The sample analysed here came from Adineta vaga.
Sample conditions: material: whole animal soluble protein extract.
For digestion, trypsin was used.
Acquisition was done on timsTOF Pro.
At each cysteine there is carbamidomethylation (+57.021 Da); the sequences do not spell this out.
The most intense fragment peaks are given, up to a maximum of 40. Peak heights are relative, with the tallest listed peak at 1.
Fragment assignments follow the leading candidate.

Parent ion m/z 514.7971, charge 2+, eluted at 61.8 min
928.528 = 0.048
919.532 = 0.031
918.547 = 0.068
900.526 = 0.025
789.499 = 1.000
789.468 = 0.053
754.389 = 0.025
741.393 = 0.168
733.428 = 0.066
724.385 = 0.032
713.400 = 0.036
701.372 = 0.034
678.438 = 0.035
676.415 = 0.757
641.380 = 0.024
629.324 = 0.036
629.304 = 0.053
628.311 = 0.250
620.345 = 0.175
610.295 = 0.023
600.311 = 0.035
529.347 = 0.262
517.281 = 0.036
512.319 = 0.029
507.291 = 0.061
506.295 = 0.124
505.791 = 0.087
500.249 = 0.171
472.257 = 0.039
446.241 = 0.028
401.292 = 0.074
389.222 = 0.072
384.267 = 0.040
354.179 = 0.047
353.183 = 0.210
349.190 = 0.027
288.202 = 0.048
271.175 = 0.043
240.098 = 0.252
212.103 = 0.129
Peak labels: 212.10 (a2), 240.10 (b2), 271.18 (y2-NH3), 288.20 (y2), 353.18 (b3), 384.27 (y3-NH3), 401.29 (y3), 472.26 (a4), 500.25 (b4), 505.79 (parent-H2O++), 512.32 (y4-NH3), 529.35 (y4), 600.31 (a5), 610.30 (b5-H2O), 628.31 (b5), 676.42 (y5), 713.40 (a6), 741.39 (b6), 789.50 (y6), 900.53 (y7)
Best match: QE(-18.01)IFQLLR (75%); alternatively something unlisted (25%)